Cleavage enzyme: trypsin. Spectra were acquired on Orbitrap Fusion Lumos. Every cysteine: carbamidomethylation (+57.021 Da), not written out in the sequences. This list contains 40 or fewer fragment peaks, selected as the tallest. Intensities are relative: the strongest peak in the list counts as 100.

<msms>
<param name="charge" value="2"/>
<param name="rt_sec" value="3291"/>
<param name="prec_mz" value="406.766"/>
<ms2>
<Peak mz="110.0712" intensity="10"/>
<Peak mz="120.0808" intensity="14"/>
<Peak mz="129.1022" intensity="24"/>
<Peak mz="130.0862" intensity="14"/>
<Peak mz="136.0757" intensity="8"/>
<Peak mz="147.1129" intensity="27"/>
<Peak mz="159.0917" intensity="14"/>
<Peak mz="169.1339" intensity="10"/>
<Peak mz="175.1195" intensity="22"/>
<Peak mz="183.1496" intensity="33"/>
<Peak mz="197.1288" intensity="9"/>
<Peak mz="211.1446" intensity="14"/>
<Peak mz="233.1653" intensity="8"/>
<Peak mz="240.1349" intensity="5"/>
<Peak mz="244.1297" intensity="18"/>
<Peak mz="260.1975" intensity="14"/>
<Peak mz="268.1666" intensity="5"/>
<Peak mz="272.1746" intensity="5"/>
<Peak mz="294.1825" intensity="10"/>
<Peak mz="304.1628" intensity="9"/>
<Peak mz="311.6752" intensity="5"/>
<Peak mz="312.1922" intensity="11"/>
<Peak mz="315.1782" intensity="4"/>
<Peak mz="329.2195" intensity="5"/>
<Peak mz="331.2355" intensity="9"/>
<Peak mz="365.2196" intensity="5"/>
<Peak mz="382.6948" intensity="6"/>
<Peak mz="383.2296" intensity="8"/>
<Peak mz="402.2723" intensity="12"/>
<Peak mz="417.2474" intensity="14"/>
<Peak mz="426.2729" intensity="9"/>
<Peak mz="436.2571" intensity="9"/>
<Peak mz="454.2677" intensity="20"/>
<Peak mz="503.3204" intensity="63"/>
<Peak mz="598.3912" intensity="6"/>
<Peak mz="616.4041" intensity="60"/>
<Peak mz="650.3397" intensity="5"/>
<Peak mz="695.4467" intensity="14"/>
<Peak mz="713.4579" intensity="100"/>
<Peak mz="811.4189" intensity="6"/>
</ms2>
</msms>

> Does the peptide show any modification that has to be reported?
The answer is no.

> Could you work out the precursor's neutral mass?
Neutral mass: 811.517 Da; formula: (m/z − 1.00728) × 2.

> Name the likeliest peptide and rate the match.
VPLTAALK [0.99]

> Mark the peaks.
129.1022 y1-H2O; 130.0862 y1-NH3; 147.1129 y1; 169.1339 a2; 183.1496 internal PL-CO; 197.1288 b2; 211.1446 internal PL; 244.1297 internal TAA; 260.1975 y2; 294.1825 internal PLT-H2O; 312.1922 internal PLT; 331.2355 y3; 383.2296 internal PLTA; 402.2723 y4; 454.2677 internal PLTAA; 503.3204 y5; 598.3912 y6-H2O; 616.4041 y6; 695.4467 y7-H2O; 713.4579 y7